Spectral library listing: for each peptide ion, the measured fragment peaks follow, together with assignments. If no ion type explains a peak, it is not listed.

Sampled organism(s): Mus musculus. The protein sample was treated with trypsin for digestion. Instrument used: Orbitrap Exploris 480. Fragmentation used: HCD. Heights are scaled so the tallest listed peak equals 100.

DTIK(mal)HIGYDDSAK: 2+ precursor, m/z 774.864
110.072	49 (imm H)
129.103	67 (y1-H2O)
130.087	26 (y1-NH3)
136.077	19 (imm Y)
147.114	50 (y1)
217.082	33 (b2)
218.151	17 (y2)
305.184	36 (y3)
308.175	21 (internal HIG)
312.156	20 (b3-H2O)
420.211	19 (y4)
503.234	27 (y9^2)
755.316	94 (y7)
868.413	71 (y8)
1005.459	100 (y9)
Assignment confidence: 0.99